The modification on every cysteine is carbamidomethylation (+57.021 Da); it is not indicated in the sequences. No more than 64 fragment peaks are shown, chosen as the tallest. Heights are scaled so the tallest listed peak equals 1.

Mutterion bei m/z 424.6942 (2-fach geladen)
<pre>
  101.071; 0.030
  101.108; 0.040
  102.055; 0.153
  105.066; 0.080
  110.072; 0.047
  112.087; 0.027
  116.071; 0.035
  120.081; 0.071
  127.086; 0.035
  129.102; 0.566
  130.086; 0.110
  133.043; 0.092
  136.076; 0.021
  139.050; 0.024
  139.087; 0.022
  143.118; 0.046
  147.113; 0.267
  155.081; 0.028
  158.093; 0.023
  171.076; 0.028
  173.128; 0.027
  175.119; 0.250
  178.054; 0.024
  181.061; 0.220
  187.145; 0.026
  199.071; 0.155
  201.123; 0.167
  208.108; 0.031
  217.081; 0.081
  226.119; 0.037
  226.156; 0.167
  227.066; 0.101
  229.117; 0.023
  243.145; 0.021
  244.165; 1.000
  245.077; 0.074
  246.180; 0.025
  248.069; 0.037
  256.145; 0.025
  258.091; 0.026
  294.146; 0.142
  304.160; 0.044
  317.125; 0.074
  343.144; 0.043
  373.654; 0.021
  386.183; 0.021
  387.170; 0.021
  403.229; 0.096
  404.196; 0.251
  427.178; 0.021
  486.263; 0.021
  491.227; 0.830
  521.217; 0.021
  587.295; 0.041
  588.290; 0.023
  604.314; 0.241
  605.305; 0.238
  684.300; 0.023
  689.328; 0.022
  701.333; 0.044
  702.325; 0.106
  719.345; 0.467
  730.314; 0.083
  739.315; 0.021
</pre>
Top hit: EDLSCPK - 99%
Modified residues: only the fixed ones; Elemental formula: C34H57N9O14S; Calculated mass: 847.3746 Da; Mass error: -0.8 ppm; Matched intensity: 69%; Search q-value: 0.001; Measured neutral mass: 847.374 Da; Residues the ladder does not order: none
Assignments: y2 = 244.165, y4 = 491.227, y1-18 = 129.102, y6 = 719.345, y1 = 147.113, y3 = 404.196, y5 = 604.314, internal LS = 201.123, y2-18 = 226.156, a1 = 102.055, y5-17^2 = 294.146, y1-17 = 130.086, b2-18 = 227.066, imm(C(cam)) = 133.043, a2 = 217.081, b2 = 245.077, y6-18 = 701.333, imm(K) = 101.108, internal SC = 248.069, internal LS-28 = 173.128, internal CP = 258.091, internal DL = 229.117, y3-17 = 387.170, y3-18 = 386.183, b4-18 = 427.178

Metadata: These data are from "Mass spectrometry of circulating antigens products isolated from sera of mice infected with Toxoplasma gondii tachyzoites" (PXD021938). Serum collected 60 h post-infection was depleted of antibodies with Protein G agarose, immunoprecipitated with anti-ESA mouse serum on Protein G beads, separated by 10% SDS-PAGE, and analysed by LC-MS/MS on a Q Exactive HF. The digestion used trypsin. Instrument = Q Exactive HF.